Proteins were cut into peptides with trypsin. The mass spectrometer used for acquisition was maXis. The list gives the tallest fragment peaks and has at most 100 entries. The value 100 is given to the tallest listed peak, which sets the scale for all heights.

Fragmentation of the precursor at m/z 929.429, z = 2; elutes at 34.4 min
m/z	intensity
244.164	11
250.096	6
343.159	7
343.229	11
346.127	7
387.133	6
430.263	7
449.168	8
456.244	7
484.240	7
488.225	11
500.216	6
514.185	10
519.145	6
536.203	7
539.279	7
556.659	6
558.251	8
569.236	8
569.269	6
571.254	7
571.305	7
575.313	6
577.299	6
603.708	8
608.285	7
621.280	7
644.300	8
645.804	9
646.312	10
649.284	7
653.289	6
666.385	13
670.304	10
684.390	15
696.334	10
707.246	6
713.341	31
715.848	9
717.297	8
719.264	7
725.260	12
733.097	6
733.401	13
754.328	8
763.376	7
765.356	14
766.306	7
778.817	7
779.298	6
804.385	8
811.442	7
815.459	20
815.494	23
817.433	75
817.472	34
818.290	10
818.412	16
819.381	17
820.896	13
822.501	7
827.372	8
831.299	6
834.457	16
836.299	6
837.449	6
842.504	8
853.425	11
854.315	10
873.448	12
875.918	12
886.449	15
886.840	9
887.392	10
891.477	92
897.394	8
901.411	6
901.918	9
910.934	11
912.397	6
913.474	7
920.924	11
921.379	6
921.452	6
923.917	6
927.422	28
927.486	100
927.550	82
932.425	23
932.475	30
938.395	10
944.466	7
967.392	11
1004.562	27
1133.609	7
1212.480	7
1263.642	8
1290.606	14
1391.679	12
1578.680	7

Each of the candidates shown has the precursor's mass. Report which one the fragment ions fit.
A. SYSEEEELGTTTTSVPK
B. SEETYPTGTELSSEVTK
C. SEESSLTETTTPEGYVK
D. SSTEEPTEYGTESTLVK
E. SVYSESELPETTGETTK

A
The b and y ions that match come to 13 for A, 1 for B, 1 for C, 1 for D and 1 for E.

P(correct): 0.99
Matched peaks:
y(9)+: 891.48
y(8)-NH3+: 817.43
y(10)+: 1004.56
y(8)+: 834.46
y(7)+: 733.40
b(6)+: 725.26
y(13)+: 1391.68
y(3)+: 343.23
y(2)+: 244.16
b(8)+: 967.39
parent-NH3++: 920.92
b(7)+: 854.32
y(15)++: 804.39
b(4)-H2O+: 449.17
y(11)+: 1133.61
y(4)+: 430.26
b(7)-H2O+: 836.30
b(6)-H2O+: 707.25